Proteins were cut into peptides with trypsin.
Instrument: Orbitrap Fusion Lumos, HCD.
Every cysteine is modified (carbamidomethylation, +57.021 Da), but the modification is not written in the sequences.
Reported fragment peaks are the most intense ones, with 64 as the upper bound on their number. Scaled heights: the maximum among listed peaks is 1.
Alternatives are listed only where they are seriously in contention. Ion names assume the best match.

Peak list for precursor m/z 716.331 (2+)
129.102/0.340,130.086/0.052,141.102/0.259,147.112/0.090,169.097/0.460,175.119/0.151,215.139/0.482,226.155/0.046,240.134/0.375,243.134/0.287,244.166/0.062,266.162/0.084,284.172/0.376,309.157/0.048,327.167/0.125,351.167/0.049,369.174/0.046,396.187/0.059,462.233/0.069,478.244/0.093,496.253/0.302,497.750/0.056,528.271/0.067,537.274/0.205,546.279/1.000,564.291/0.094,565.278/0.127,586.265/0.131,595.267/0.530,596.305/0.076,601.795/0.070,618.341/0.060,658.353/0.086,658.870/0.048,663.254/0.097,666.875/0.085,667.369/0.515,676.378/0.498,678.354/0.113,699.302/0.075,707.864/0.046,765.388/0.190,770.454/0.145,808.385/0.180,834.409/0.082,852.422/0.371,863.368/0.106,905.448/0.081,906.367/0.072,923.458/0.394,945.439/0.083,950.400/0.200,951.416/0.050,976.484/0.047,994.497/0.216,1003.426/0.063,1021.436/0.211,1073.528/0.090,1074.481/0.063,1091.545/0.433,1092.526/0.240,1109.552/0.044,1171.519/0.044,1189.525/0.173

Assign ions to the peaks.
y1 +K at 147.11 | y2 +H at 284.17 | y4 +PD at 496.25 | y5 +S(+79.97) at 663.25 | y7 +SL at 863.37 | y8 +S at 950.40 | y9 +A at 1021.44 | y11 +PA at 1189.53 | y11 2+ at 595.27 | b2 +LE at 243.13 | y1-H2O at 129.10 | y1-NH3 at 130.09 | y2-H2O at 266.16 | y4-H2O at 478.24 | y5-H3PO4 at 565.28 | y6-H3PO4 at 678.35 | y7-H3PO4 at 765.39 | y8-H3PO4 at 852.42 | y9-H3PO4 at 923.46 | y9-H2O at 1003.43 | y9-H3PO4 2+ at 462.23 | y10-H3PO4 at 994.50 | y10-H3PO4 2+ at 497.75 | y11-H3PO4 at 1091.55 | y11-H2O at 1171.52 | y11-H3PO4 2+ at 546.28 | y11-H2O 2+ at 586.27 | a2 at 215.14 | internal-PA-CO at 141.10 | internal-PA at 169.10 | internal-PAA at 240.13 | internal-PAAS at 327.17

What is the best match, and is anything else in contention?
LEPAASSLS(+79.97)PDHK
Match probability: 99%

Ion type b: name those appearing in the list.
b2.

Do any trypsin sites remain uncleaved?
None.